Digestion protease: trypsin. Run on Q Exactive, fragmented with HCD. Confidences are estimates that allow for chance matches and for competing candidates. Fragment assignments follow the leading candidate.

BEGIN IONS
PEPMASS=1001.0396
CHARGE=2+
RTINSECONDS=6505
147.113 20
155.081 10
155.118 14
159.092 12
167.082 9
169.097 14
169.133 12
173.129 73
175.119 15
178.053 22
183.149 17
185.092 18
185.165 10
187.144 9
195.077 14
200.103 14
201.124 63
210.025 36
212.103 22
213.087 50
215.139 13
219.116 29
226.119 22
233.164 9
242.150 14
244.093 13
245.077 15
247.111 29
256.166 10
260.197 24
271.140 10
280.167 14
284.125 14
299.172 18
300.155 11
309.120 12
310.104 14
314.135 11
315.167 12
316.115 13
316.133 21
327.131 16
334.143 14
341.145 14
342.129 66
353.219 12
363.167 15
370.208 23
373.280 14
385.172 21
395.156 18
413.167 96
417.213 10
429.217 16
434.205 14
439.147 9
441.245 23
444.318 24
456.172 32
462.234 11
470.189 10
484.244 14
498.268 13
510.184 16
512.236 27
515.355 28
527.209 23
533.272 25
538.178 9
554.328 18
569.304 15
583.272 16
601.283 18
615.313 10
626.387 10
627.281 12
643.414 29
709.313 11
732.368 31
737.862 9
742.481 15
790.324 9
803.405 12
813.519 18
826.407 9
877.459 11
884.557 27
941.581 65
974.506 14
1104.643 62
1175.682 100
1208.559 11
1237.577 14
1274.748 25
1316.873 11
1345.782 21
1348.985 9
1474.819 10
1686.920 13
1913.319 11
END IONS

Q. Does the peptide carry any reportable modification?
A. Modifications to report: none.

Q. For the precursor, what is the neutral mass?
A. First m/z − 1.00728, then × 2: 2000.065 Da.

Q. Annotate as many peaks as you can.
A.
- 147.113: y1
- 173.129: a2
- 200.103: internal-GAA
- 201.124: b2
- 242.150: internal-AVA
- 256.166: internal-AAI
- 260.197: y2
- 271.140: internal-QAA
- 299.172: internal-AVQ
- 300.155: internal-EAV
- 315.167: b3
- 316.115: internal-DEA
- 327.131: internal-NPD
- 342.129: internal-PDE
- 363.167: internal-AYGA
- 370.208: internal-AAVQ
- 373.280: y3
- 413.167: internal-PDEA
- 444.318: y4
- 456.172: internal-NPDE
- 512.236: internal-PDEAV
- 515.355: y5
- 583.272: internal-PDEAVA
- 626.387: y6-NH3
- 643.414: y6
- 709.313: b7-H2O
- 742.481: y7
- 813.519: y8
- 884.557: y9
- 941.581: y10
- 1104.643: y11
- 1175.682: y12
- 1274.748: y13
- 1345.782: y14
- 1474.819: y15
- 1686.920: y17

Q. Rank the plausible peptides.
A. SINPDEAVAYGAAVQAAILK
Confidence: 0.99
Not ruled out: none

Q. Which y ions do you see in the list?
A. y1, y2, y3, y4, y5, y6, y7, y8, y9, y10, y11, y12, y13, y14, y15 and y17.

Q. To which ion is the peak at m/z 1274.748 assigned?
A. For m/z 1274.748, the assignment is y13: the last 13 residues (VAYGAAVQAAILK), charge 1+.

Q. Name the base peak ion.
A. The ion observed at m/z 1175.682 is y12. It represents the last 12 residues (AYGAAVQAAILK), charge 1+.